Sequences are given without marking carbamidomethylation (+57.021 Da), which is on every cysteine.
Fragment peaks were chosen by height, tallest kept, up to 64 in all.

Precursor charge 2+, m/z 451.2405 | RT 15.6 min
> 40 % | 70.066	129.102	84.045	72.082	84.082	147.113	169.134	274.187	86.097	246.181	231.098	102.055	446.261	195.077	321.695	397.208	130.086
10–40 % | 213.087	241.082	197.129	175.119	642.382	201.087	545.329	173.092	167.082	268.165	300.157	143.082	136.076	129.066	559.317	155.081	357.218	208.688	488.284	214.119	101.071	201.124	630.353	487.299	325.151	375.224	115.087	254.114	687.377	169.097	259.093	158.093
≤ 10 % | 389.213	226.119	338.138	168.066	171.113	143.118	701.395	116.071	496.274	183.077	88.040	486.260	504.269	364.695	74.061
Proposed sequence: EAAAAVDVR
Reliability: 99%
Modifications: none; Calculated monoisotopic mass: 900.4665 Da; Explained intensity: 28%; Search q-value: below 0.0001; Organism: Felis catus
Annotation: 72.08: imm V | 84.05: imm E-H2O | 88.04: imm D | 102.06: a1 | 158.09: y1-NH3 | 173.09: a2 | 175.12: y1 | 183.08: b2-H2O | 201.09: b2 | 214.12: internal-AAA | 254.11: b3-H2O | 274.19: y2 | 325.15: b4-H2O | 389.21: y3 | 488.28: y4 | 559.32: y5 | 630.35: y6 | 701.40: y7

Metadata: Species of origin: Felis catus. Sample conditions: material: brain tissue; health: healthy. Proteins were proteolysed with trypsin. MS/MS on Q Exactive HF, fragmentation by HCD.